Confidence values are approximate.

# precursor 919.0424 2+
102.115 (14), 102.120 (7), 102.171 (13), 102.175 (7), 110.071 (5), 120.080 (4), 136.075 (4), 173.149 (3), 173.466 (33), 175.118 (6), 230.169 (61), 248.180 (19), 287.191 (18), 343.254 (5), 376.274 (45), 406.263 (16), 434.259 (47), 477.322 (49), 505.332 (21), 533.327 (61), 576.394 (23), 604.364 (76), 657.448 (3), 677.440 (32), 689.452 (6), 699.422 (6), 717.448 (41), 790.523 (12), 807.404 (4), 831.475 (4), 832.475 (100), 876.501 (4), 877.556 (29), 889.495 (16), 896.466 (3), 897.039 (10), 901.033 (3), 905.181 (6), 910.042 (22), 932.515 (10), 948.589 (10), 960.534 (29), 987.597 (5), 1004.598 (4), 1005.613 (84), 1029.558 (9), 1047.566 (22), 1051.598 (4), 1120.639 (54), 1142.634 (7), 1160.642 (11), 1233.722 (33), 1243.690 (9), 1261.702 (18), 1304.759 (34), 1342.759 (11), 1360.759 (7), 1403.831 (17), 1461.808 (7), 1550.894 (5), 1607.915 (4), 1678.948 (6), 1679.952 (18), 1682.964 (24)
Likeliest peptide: [TMT6plex]-GFVAIDGASLTVTK[TMT6plex] (firm, 99%)
Formula: C78[13C]8H143N17[15N]2O24
Theoretical neutral mass: 1836.0762 Da
Intensity explained: 82%
Cleavages seen: 13 of 13
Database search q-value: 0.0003
From protein: Riboflavin synthase (CTHT_0052740, G0SDR7)
Location: 145-158
Ion assignments: 120.080 Imm-F, 230.169 tag ion, 287.191 b1, 376.274 y1, 406.263 a2, 434.259 b2, 477.322 y2, 505.332 a3, 533.327 b3, 576.394 y3, 604.364 b4, 677.440 y4, 689.452 a5, 717.448 b5, 790.523 y5, 832.475 b6, 877.556 y6, 889.495 b7, 910.042 precursor-H2O++, 948.589 y7, 960.534 b8, 987.597 y8-H2O, 1005.613 y8, 1029.558 b9-H2O, 1047.566 b9, 1120.639 y9, 1142.634 b10-H2O, 1160.642 b10, 1233.722 y10, 1243.690 b11-H2O, 1261.702 b11, 1304.759 y11, 1342.759 b12-H2O, 1360.759 b12, 1403.831 y12, 1461.808 b13, 1550.894 y13

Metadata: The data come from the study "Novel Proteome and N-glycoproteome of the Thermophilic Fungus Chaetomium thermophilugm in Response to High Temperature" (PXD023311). Species of origin: Thermochaetoides thermophila. Digestion enzyme: trypsin. The mass spectrometer used was Q Exactive Plus, with HCD as the fragmentation method.